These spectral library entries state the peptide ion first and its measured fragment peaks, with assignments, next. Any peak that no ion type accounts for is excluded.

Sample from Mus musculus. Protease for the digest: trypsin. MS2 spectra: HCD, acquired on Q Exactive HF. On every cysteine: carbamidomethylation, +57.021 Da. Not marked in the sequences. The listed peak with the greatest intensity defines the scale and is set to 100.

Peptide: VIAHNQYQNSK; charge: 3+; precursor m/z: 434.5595
MZ: 881.412 int: 36 ion: y7
MZ: 864.384 int: 14 ion: y7-NH3
MZ: 750.343 int: 11 ion: y6-NH3
MZ: 639.310 int: 14 ion: y5
MZ: 509.740 int: 10 ion: y8²⁺
MZ: 476.247 int: 8 ion: y4
MZ: 459.220 int: 18 ion: y4-NH3
MZ: 406.172 int: 11 ion: int. NQY
MZ: 348.188 int: 20 ion: y3
MZ: 331.161 int: 10 ion: y3-NH3
MZ: 323.146 int: 9 ion: int. AHN
MZ: 322.187 int: 13 ion: int. IAH
MZ: 252.109 int: 15 ion: int. HN
MZ: 243.109 int: 13 ion: int. NQ
MZ: 234.145 int: 26 ion: y2
MZ: 216.135 int: 9 ion: y2-H2O
MZ: 209.104 int: 67 ion: int. AH
MZ: 185.165 int: 54 ion: a2
MZ: 181.109 int: 20 ion: int. AH-CO
MZ: 147.113 int: 28 ion: y1
MZ: 136.076 int: 41 ion: imm(Y)
MZ: 130.087 int: 24 ion: y1-NH3
MZ: 129.103 int: 98 ion: y1-H2O
MZ: 110.072 int: 100 ion: imm(H)
Assignment confidence: 99%

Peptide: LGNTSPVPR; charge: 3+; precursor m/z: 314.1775
MZ: 386.203 int: 4 ion: b4
MZ: 285.156 int: 5 ion: b3
MZ: 272.172 int: 100 ion: y2
MZ: 255.145 int: 26 ion: y2-NH3
MZ: 254.161 int: 6 ion: y2-H2O
MZ: 175.119 int: 97 ion: y1
MZ: 158.093 int: 14 ion: y1-NH3
MZ: 157.109 int: 4 ion: y1-H2O
MZ: 136.590 int: 7 ion: y2²⁺
MZ: 112.087 int: 5 ion: imm(R-NH3)
Assignment confidence: 90%

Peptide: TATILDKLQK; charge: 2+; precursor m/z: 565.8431
MZ: 744.463 int: 34 ion: y6
MZ: 631.379 int: 13 ion: y5
MZ: 516.352 int: 15 ion: y4
MZ: 388.256 int: 19 ion: y3
MZ: 275.172 int: 19 ion: y2
MZ: 258.145 int: 36 ion: y2-NH3
MZ: 257.161 int: 24 ion: y2-H2O
MZ: 256.130 int: 23 ion: b3-H2O
MZ: 173.092 int: 26 ion: b2
MZ: 147.113 int: 52 ion: y1
MZ: 145.097 int: 46 ion: a2
MZ: 130.087 int: 53 ion: y1-NH3
MZ: 129.103 int: 100 ion: y1-H2O
Assignment confidence: 99%

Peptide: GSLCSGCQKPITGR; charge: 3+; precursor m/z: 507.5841
MZ: 799.480 int: 10 ion: y7
MZ: 671.421 int: 17 ion: y6
MZ: 632.301 int: 8 ion: y11²⁺
MZ: 552.286 int: 12 ion: y10²⁺
MZ: 543.326 int: 100 ion: y5
MZ: 333.188 int: 14 ion: y3
MZ: 305.092 int: 15 ion: int. CSG
MZ: 240.134 int: 22 ion: b3-H2O
MZ: 175.119 int: 25 ion: y1
MZ: 158.093 int: 10 ion: y1-NH3
MZ: 133.043 int: 18 ion: imm(C(cam))
Assignment confidence: 99%

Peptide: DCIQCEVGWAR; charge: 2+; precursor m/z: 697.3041
MZ: 1118.541 int: 28 ion: y9
MZ: 1005.459 int: 61 ion: y8
MZ: 988.434 int: 30 ion: y8-NH3
MZ: 987.449 int: 21 ion: y8-H2O
MZ: 877.400 int: 74 ion: y7
MZ: 717.370 int: 24 ion: y6
MZ: 588.326 int: 36 ion: y5
MZ: 489.258 int: 52 ion: y4
MZ: 432.236 int: 12 ion: y3
MZ: 389.149 int: 10 ion: b3
MZ: 276.065 int: 100 ion: b2
MZ: 248.070 int: 20 ion: a2
MZ: 246.157 int: 21 ion: y2
MZ: 242.150 int: 8 ion: int. IQ
MZ: 229.130 int: 9 ion: y2-NH3
MZ: 175.119 int: 51 ion: y1
MZ: 159.092 int: 10 ion: imm(W)
MZ: 158.093 int: 8 ion: y1-NH3
MZ: 133.043 int: 10 ion: imm(C(cam))
Assignment confidence: 99%